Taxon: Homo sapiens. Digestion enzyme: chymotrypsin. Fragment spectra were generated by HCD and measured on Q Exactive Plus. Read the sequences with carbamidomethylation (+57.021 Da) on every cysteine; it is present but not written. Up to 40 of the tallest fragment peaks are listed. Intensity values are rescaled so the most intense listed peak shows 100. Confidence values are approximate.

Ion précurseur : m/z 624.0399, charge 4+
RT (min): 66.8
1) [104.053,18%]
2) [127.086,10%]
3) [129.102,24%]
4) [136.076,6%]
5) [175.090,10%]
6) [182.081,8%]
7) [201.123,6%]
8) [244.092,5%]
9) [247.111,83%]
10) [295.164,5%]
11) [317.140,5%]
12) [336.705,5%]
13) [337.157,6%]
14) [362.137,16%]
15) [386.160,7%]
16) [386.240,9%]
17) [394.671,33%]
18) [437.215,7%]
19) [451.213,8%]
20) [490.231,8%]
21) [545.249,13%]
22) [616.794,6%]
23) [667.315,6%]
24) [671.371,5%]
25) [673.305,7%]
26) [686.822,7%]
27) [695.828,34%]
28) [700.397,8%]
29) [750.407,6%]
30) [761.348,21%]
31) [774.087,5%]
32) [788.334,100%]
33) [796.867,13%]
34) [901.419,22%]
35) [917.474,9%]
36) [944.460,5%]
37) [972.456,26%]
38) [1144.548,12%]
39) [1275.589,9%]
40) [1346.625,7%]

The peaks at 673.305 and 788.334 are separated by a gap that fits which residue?
It works out to 115.029, which fits aspartate (D) (residue mass 115.027).

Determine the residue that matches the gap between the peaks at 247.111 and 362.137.
Gap 115.026: aspartate (D), residue mass 115.027.

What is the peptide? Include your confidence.
#1 CRVEQDLAMGTDAEGEKIKDPM [very high]

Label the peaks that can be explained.
y2 = 247.111, y3 = 362.137, y4 = 490.231, y8 = 917.474, y11(2+) = 616.794, y12(2+) = 667.315, y13(2+) = 695.828, y14(2+) = 761.348, y15(2+) = 796.867, b2 = 317.140, b4 = 545.249, b5 = 673.305, b5(2+) = 337.157, b6 = 788.334, b6(2+) = 394.671, b7 = 901.419, b7(2+) = 451.213, b8 = 972.456, y13-H2O(2+) = 686.822, b6-NH3(2+) = 386.160, a8 = 944.460, int(QD) = 244.092, immonium M = 104.053

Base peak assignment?
m/z 788.334 is b6: the first 6 residues (CRVEQD), charge 1+.